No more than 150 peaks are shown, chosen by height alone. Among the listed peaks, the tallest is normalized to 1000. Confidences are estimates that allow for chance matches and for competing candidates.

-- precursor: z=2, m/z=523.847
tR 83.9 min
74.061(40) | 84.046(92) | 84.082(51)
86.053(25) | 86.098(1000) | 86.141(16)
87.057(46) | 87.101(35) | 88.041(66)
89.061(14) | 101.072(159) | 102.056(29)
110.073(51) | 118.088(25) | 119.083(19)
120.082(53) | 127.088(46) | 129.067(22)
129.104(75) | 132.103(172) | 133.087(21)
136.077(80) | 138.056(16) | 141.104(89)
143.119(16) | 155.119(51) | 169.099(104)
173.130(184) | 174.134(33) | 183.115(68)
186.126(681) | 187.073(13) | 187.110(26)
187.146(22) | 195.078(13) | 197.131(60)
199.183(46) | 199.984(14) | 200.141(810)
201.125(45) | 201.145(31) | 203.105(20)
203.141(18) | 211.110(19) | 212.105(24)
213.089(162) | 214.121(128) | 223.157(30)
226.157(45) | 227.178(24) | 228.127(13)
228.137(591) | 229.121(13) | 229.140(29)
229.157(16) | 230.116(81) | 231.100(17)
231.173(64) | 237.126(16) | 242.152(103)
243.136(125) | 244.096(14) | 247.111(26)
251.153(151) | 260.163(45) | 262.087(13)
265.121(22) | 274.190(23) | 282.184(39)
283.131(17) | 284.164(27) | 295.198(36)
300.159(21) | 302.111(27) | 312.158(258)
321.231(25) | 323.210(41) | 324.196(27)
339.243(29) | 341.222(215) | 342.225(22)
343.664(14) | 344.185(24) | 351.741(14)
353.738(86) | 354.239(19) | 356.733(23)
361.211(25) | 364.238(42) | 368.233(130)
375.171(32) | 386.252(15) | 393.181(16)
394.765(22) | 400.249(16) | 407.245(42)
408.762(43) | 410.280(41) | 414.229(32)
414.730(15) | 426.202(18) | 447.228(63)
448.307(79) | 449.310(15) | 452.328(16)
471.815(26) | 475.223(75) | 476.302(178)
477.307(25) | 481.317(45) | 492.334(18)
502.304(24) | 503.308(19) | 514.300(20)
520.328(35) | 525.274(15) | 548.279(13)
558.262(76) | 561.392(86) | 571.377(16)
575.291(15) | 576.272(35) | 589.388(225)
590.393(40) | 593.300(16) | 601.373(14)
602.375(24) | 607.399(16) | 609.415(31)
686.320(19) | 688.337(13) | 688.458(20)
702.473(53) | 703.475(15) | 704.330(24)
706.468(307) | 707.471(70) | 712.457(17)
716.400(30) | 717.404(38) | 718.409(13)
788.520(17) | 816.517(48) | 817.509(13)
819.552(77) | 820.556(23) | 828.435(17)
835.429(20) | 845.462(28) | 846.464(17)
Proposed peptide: NLLPKLHIV
Match probability: 0.99
Close rivals: n/a
Chemical formula: C50H87N13O11 | Matched intensity: 49% | Measured neutral mass: 1045.679 Da
Interpreted peaks: 118.09 is y(1); 231.17 is y(2); 368.23 is y(3); 481.32 is y(4); 609.42 is y(5); 706.47 is y(6); 353.74 is y(6)(2+); 819.55 is y(7); 410.28 is y(7)(2+); 228.14 is b(2); 341.22 is b(3); 816.52 is b(7); 408.76 is b(7)(2+); 211.11 is b(2)-NH3; 323.21 is b(3)-H2O; 324.20 is b(3)-NH3; 400.25 is b(7)-NH3(2+); 87.06 is a(1); 200.14 is a(2); 788.52 is a(7); 199.18 is int. LL-CO; 223.16 is int. LH-CO; 226.16 is int. PK; 227.18 is int. LL; 251.15 is int. LH; 339.24 is int. LPK; 364.24 is int. LHI; 452.33 is int. LLPK; 476.30 is int. PKLH; 492.33 is int. KLHI; 589.39 is int. PKLHI; 84.08 is K-NH3 immonium; 86.10 is L/I immonium; 110.07 is H immonium; 87.10 is L/I immonium iso1; 201.15 is a(2) iso1; 229.14 is b(2) iso1; 342.23 is b(3) iso1; 354.24 is y(6)(2+) iso1; 477.31 is int. PKLH iso1; 590.39 is int. PKLHI iso1; 707.47 is y(6) iso1; 817.51 is b(7) iso1; 820.56 is y(7) iso1

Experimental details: The biological material was derived from Homo sapiens. Sample details: strain: HAP1; material: cultured cells; extract: HLA class I immunopeptides (W6/32 immunoprecipitation). No protease digestion was performed before the peptides were measured. The measurements used Q Exactive HF as the mass spectrometer and HCD for fragmentation.